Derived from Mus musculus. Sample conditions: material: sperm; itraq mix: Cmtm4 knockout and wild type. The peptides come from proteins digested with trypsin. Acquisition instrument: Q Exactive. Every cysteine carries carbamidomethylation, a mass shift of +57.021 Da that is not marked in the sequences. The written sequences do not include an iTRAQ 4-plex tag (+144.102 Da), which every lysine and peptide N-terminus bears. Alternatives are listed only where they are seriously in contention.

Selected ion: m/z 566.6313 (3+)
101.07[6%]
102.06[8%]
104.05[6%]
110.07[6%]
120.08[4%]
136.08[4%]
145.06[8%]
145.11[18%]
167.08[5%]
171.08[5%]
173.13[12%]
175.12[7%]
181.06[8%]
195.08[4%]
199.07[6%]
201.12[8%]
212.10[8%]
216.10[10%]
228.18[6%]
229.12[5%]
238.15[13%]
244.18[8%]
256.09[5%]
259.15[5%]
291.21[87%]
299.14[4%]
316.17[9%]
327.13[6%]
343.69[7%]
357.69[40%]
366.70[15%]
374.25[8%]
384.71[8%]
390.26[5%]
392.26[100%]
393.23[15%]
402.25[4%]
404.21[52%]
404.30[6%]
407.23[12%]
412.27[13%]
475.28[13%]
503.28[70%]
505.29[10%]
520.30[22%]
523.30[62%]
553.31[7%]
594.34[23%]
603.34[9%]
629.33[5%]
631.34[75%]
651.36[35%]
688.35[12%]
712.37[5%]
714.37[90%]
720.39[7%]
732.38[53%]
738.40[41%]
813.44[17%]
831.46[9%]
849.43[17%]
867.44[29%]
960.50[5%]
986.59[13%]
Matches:
1. VCVQTVESGAMTK (prob. 0.99)
Precursor error: -0.6 ppm
Source protein: Isocitrate dehydrogenase [NADP], mitochondrial (Idh2, P54071)
Residues: 401-413
Organism: Mus musculus
Measured neutral mass: 1696.872 Da
Stretches of unproven order: none
Fragment annotation:
imm Q: 101.07
imm E: 102.06
imm M: 104.05
int(SG): 145.06
intact tag: 145.11
int(TV-CO): 173.13
int(TV): 201.12
int(SGA): 216.10
int(VE): 229.12
b1: 244.18
y1: 291.21
y2-H2O: 374.25
y2: 392.26
b2: 404.21
a3: 475.28
b3: 503.28
y3-H2O: 505.29
y3: 523.30
y4: 594.34
a4: 603.34
b4: 631.34
y5: 651.36
b5-H2O: 714.37
y6-H2O: 720.39
b5: 732.38
y6: 738.40
b6-H2O: 813.44
b6: 831.46
y7-H2O: 849.43
y7: 867.44
b7: 960.50